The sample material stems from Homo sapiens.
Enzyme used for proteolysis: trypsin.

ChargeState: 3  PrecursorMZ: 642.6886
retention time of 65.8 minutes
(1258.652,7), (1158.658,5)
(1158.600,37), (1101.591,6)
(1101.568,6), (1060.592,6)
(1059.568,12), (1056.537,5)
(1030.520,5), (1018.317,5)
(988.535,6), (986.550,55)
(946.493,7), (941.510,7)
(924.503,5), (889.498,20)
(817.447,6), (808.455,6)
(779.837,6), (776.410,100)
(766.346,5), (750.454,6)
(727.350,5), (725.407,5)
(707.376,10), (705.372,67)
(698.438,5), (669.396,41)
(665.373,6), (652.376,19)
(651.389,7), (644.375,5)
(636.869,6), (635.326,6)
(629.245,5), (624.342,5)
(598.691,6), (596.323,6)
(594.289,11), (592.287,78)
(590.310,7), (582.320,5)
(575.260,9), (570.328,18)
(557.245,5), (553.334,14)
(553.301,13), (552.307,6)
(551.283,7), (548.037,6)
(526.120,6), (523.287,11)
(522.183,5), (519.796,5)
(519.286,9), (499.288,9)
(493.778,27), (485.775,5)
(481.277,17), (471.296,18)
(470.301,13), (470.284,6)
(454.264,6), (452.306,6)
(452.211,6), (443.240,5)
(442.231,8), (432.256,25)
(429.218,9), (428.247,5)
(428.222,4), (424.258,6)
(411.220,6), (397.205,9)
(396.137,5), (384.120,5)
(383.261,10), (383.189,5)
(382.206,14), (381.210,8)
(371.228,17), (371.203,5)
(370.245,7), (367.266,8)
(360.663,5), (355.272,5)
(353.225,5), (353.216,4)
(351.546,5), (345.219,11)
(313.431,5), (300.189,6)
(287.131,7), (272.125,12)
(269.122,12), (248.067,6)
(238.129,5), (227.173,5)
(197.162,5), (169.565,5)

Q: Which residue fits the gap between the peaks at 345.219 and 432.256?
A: Delta = 87.037; match: serine (S) (residue mass 87.032).

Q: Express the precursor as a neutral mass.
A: By the relation M = (m/z − 1.00728) × 3, M is 1925.044 Da.

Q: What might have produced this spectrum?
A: AQSLVAVVGDPIALC(cam)SIGR
Est. probability: 98%
Alternatives: none

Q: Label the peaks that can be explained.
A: 269.122 b3-H2O | 272.125 internal VGD | 287.131 b3 | 345.219 y3 | 371.228 internal SLVA | 382.206 b4-H2O | 383.189 b4-NH3 | 432.256 y4 | 471.296 a5 | 481.277 b5-H2O | 493.778 y9^2 | 499.288 b5 | 551.283 y10^2 | 552.307 b6-H2O | 553.301 b6-NH3 | 570.328 b6 | 575.260 y5-NH3 | 592.287 y5 | 651.389 b7-H2O | 652.376 b7-NH3 | 669.396 b7 | 705.372 y6 | 750.454 b8-H2O | 776.410 y7 | 808.455 b9-NH3 | 889.498 y8 | 986.550 y9 | 1101.568 y10 | 1158.600 y11

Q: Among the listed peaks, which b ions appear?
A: b3, b5, b6 and b7.

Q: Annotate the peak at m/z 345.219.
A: The ion y3 gives the peak at m/z 345.219; it corresponds to the last 3 residues (IGR), charge 1+.

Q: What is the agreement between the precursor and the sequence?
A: Since the calculated m/z is 642.6874, the error works out to +1.8 ppm.

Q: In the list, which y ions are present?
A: y3, y4, y5, y6, y7, y8, y9, y10 and y11.